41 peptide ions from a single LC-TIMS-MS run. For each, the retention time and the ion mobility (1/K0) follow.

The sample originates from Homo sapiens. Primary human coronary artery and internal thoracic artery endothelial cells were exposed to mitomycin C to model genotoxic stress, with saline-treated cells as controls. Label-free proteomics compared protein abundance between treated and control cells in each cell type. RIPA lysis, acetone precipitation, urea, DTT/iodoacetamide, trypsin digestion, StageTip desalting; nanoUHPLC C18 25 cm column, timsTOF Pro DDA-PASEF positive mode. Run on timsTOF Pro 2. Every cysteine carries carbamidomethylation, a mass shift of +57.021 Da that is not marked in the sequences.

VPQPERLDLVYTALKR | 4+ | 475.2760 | 36.8 min | 0.791
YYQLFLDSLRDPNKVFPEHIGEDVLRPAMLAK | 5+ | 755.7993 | 56.6 min | 1.008
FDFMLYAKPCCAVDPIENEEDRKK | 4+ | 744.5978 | 42.2 min | 0.916
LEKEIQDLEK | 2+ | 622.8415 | 14.9 min | 0.956
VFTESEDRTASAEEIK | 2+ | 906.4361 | 14.2 min | 1.128
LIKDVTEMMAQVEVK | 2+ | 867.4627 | 43.5 min | 1.121
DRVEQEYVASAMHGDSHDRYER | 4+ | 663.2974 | 14.9 min | 0.902
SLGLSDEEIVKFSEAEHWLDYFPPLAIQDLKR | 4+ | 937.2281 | 61.6 min | 1.140
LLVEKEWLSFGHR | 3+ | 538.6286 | 38.2 min | 0.831
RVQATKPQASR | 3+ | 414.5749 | 5.5 min | 0.794
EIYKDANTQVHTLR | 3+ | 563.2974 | 12.6 min | 0.878
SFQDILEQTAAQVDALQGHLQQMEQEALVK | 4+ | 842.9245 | 63.7 min | 1.028
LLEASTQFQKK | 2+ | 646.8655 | 14.1 min | 1.015
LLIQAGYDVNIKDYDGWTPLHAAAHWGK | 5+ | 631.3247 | 51.8 min | 0.908
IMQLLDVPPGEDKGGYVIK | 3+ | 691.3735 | 43.2 min | 0.921
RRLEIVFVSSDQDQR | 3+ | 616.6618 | 24.4 min | 0.845
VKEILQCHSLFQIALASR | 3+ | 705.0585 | 44.1 min | 0.914
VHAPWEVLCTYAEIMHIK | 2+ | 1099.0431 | 59.2 min | 1.349
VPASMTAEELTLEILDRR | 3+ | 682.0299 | 55.4 min | 0.943
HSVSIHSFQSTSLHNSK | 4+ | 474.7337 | 11.9 min | 0.820
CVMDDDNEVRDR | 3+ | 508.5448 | 9.6 min | 0.825
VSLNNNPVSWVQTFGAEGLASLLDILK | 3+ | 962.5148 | 64.5 min | 1.161
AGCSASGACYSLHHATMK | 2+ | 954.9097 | 10.4 min | 1.234
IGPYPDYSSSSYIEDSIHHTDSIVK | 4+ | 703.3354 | 39.3 min | 0.951
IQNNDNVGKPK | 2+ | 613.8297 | 6.1 min | 0.961
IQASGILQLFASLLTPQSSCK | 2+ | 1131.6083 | 64.2 min | 1.288
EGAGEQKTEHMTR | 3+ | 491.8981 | 5.7 min | 0.814
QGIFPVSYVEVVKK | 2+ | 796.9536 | 42.6 min | 1.071
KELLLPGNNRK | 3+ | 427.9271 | 10.7 min | 0.771
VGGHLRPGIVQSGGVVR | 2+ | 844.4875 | 15.4 min | 1.110
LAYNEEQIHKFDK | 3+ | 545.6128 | 14.9 min | 0.798
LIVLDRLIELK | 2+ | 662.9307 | 52.9 min | 1.018
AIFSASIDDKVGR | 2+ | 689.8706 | 25.1 min | 1.040
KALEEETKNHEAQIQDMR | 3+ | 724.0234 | 11.3 min | 0.886
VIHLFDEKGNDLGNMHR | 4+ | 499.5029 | 24.9 min | 0.834
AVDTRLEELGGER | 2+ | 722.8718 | 18.8 min | 1.029
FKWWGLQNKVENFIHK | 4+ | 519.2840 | 42.9 min | 0.785
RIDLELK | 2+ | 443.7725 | 19.6 min | 0.836
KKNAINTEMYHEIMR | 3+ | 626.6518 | 18.5 min | 0.894
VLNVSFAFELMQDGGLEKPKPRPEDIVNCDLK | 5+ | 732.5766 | 55.6 min | 1.013
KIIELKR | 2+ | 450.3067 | 9.1 min | 0.799